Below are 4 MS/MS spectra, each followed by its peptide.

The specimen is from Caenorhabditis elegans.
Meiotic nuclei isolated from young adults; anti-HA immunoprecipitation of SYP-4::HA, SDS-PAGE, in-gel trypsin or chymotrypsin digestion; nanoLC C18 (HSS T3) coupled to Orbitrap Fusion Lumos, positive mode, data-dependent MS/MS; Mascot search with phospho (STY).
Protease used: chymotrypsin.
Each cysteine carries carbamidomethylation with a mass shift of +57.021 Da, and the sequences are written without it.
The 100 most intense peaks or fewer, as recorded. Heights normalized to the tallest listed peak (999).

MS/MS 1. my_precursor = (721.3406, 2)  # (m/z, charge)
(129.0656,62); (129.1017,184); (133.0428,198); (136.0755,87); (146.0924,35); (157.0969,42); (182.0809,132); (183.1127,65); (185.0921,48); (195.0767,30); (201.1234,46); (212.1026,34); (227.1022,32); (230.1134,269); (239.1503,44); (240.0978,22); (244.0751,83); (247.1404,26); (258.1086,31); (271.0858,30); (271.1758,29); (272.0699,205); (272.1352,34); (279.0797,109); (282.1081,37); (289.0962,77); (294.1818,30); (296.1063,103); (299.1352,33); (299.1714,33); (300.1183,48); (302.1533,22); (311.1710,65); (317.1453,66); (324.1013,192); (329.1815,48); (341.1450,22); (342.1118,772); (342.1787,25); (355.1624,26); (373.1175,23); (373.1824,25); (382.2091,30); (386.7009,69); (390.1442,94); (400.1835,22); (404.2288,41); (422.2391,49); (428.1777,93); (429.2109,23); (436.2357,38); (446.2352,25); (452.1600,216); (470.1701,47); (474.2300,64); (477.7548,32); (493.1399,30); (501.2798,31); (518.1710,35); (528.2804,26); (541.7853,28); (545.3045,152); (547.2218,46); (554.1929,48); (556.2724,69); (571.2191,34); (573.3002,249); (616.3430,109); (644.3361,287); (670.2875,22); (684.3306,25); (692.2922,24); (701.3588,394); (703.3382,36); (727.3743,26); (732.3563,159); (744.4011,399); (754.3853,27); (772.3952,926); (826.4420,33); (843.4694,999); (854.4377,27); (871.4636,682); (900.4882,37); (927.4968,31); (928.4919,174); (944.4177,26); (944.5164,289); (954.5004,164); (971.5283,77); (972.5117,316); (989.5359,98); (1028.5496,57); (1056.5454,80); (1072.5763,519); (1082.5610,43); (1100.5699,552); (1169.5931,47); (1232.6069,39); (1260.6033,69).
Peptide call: RDTTVAGAVTQCY, 0.99
Modifications: only the fixed ones; Chemical formula: C59H96N18O22S; Theoretical neutral mass: 1440.6667 Da; Species: Caenorhabditis elegans
Annotated peaks: a9 843.4694; b8 772.3952; y2 342.1118; b9 871.4636; b11 1100.5699; a11 1072.5763; a8 744.4011; b7 701.3588; b10 972.5117; a10 944.5164; b6 644.3361; int. TQ 230.1134; b5 573.3002; y3-H2O 452.1600; C(cam) immonium 133.0428; y2-H2O 324.1013; b10-H2O 954.5004; a5 545.3045; y1 182.0809; a6 616.3430; int. TQC 390.1442; Y immonium 136.0755; int. QC 289.0962; b12 1260.6033; b5-NH3 556.2724; b8^2 386.7009; int. TV-H2O 183.1127; int. VTQ-H2O 311.1710; b4 474.2300; int. AG 129.0656; int. VTQ 329.1815; y4-NH3 554.1929; y3 470.1701; int. TV 201.1234; b11-H2O 1082.5610; a12 1232.6069; b9^2 436.2357; b2 272.1352; int. TQ-H2O 212.1026; y4 571.2191; int. VAGA 299.1714; b10-H2O^2 477.7548; b11-H2O^2 541.7853; b8-H2O 754.3853; b9-NH3 854.4377; b7-H2O^2 342.1787; b3 373.1824; a4 446.2352; b7-NH3 684.3306; y5 670.2875

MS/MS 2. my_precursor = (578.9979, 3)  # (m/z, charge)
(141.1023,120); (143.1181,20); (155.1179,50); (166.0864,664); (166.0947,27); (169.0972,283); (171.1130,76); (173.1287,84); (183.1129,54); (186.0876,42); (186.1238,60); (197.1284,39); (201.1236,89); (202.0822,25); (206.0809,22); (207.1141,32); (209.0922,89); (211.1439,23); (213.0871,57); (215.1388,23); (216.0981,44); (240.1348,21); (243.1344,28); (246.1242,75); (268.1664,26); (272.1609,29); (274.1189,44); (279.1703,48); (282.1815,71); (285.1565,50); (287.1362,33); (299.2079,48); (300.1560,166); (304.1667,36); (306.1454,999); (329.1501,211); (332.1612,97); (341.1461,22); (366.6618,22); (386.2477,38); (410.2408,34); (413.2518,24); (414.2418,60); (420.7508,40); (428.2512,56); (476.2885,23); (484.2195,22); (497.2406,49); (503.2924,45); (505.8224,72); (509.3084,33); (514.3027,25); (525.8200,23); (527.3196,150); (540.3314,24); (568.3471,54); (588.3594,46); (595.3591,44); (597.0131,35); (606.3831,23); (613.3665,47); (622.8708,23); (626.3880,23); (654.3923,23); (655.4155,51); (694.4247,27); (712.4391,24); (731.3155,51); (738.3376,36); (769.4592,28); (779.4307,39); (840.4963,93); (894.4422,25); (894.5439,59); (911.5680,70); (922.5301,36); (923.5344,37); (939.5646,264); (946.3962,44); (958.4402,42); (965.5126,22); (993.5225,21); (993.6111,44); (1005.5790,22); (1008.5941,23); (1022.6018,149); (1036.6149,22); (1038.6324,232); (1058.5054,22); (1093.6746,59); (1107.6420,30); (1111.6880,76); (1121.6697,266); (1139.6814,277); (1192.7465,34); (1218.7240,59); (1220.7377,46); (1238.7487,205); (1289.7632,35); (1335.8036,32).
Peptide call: LGKEVKNAVVTVPAYF, 0.99
Modifications: none; Chemical formula: C82H131N19O22; Theoretical neutral mass: 1733.9716 Da; Species: Caenorhabditis elegans
Annotated peaks: y1 166.0864; int. PA 169.0972; b11 1139.6814; b11-H2O 1121.6697; b9 939.5646; b10 1038.6324; y2 329.1501; b12 1238.7487; b5 527.3196; b3-H2O^2 141.1023; int. PAY 332.1612; b8 840.4963; int. VT 201.1236; int. VT-CO 173.1287; b2 171.1130; a11 1111.6880; b3-NH3 282.1815; a9 911.5680; int. GK 186.1238; b4 428.2512; int. VT-H2O 183.1129; b6 655.4155; int. NAV 285.1565; y4 497.2406; b3 299.2079; b12-H2O 1220.7377; int. NA 186.0876; b8^2 420.7508; int. VP 197.1284; b9-NH3 iso1 923.5344; b9-NH3 922.5301; b4-H2O 410.2408; b5-H2O 509.3084; b13 1335.8036; b7 769.4592; int. VPA 268.1664; int. VKNA 413.2518; a2 143.1181

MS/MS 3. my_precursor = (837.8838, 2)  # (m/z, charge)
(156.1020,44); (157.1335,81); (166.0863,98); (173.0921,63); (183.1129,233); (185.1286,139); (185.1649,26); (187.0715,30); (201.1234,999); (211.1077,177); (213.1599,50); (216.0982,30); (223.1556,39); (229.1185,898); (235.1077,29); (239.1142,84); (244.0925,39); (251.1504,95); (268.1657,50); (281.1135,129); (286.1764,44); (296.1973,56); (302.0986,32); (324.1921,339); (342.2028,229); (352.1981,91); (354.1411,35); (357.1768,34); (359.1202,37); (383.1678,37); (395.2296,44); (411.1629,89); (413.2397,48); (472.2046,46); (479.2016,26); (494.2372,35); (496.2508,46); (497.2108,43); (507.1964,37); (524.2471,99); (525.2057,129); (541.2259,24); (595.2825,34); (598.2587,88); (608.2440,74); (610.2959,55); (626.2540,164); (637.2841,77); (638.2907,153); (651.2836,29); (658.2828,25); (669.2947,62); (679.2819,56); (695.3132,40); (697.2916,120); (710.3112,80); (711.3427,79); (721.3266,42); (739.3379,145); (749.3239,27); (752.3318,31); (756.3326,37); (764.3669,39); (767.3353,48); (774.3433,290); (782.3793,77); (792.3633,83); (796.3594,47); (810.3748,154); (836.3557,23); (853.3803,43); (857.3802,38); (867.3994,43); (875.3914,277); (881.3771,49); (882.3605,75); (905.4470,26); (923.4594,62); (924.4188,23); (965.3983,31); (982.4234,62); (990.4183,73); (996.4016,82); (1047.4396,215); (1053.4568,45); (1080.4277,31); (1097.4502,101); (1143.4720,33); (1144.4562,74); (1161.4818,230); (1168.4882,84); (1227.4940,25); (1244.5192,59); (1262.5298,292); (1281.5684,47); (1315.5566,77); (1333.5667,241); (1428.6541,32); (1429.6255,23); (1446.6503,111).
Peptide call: EVLATNGDTHLGGEDF, 0.99
Modifications: none; Chemical formula: C71H107N19O28; Theoretical neutral mass: 1673.7533 Da
Annotated peaks: a2 201.1234; b2 229.1185; b3-H2O 324.1921; y12 1262.5298; y7 774.3433; y8 875.3914; y13 1333.5667; y11 1161.4818; b3 342.2028; y10 1047.4396; b2-H2O 211.1077; int. LA 185.1286; y2 281.1135; y14 1446.6503; y1 166.0863; int. HL 251.1504; int. THL 352.1981; int. GDTH 411.1629; int. TH 239.1142; int. LA-CO 157.1335; y13-H2O 1315.5566; y6 637.2841; y11-NH3 1144.4562; y9 990.4183; int. AT 173.0921; y12-H2O 1244.5192; int. VL 213.1599; int. LAT-H2O 268.1657; b4 413.2397; int. LAT 286.1764; b4-H2O 395.2296; int. HL-CO 223.1556; int. GGE 244.0925; y8-H2O 857.3802; int. GGED 359.1202; y7-H2O 756.3326; int. DTH 354.1411; int. LGGE 357.1768; y11-H2O 1143.4720; int. GED 302.0986; int. GE 187.0715; int. TN 216.0982; int. VL-CO 185.1649; y13-H2O^2 658.2828; y14-NH3 1429.6255

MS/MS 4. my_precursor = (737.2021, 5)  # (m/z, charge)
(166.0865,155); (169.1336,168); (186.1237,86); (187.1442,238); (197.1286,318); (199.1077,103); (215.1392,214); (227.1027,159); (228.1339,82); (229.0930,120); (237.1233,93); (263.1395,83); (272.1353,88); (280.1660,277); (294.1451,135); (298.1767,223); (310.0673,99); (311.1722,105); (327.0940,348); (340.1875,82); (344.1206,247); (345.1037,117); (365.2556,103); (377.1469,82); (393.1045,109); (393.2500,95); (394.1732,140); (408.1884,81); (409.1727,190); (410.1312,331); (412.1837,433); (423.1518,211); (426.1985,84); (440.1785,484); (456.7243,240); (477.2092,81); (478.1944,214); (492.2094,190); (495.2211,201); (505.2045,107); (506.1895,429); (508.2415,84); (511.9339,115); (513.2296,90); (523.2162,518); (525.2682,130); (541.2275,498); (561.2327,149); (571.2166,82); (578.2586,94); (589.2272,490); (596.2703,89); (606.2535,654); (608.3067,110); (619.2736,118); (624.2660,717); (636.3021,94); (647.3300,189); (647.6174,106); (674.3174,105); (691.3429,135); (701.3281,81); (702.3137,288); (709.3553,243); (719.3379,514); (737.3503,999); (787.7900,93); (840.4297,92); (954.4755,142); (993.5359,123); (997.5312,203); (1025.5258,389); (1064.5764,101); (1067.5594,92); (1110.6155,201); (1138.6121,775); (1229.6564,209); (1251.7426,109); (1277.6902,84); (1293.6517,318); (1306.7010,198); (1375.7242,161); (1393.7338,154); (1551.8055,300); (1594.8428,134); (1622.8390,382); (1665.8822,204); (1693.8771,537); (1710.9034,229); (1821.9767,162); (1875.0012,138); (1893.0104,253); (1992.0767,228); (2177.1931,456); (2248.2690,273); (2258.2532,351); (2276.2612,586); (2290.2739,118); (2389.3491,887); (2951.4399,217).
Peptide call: RDGRGAGQNIIPASTGAAKAVGKVIPELNGKLTGM[Oxidation]AF, 0.99
Modifications: oxidation on M35; Chemical formula: C159H269N49O49S; Theoretical neutral mass: 3680.9784 Da
Annotated peaks: b25 2389.3491; b11 1138.6121; b24 2276.2612; b18 1693.8771; b23 2177.1931; b10 1025.5258; b17 1622.8390; b24-H2O 2258.2532; y12 1293.6517; b16 1551.8055; a24 2248.2690; b20 1893.0104; b9^2 456.7243; b21 1992.0767; y12-CH4SO 1229.6564; a18 1665.8822; a10 997.5312; a11 1110.6155; b13 1306.7010; y12^2 647.3300; b19 1821.9767; b14-H2O 1375.7242; y1 166.0865; b14 1393.7338; y9 954.4755; b20-H2O 1875.0012; a17 1594.8428; y2 237.1233; y8 840.4297; y10 1067.5594; b2 272.1353; int. TGM[Oxidation]A 377.1469; int. AVG 228.1339; int. IPE 340.1875